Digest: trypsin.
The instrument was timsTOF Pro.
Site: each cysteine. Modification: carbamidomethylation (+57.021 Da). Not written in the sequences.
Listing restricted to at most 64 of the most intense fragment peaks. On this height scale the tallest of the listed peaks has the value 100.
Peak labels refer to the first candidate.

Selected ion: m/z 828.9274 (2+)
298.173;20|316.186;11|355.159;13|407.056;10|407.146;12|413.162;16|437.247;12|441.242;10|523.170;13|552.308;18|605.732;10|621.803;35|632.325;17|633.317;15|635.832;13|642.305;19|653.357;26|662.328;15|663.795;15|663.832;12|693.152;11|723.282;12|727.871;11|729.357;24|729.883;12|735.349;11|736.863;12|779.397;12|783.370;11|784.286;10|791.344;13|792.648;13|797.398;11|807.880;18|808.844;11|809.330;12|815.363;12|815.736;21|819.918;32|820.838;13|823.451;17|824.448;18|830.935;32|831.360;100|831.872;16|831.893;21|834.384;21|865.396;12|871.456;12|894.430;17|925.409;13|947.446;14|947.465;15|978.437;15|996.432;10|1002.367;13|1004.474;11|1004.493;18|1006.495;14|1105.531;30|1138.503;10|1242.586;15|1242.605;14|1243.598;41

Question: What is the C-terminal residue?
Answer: Arginine, written R.

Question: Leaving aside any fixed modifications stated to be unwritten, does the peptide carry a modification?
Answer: The answer is no.

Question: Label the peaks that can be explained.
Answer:
y(5): 632.325
y(7): 834.384
y(8): 947.465
y(9): 1004.493
y(10): 1105.531
y(11): 1242.605
y(11)++: 621.803
y(13)++: 727.871
b(3): 316.186
b(5): 552.308
b(6): 653.357
b(8): 823.451
y(6)-H2O: 729.357
y(12)-H2O++: 662.328
b(3)-H2O: 298.173
p-H2O++: 819.918
b(8) isotope: 824.448

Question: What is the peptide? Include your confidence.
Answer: TTLVHTGISDITENR (0.99)

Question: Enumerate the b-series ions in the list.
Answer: b3, b5, b6 and b8.

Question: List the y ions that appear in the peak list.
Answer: y5, y7, y8, y9, y10, y11 and y13.

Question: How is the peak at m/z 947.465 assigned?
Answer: The peak at m/z 947.465 comes from y(8), that is, the last 8 residues (ISDITENR), charge 1+.

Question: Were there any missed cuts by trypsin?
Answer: No missed cleavages.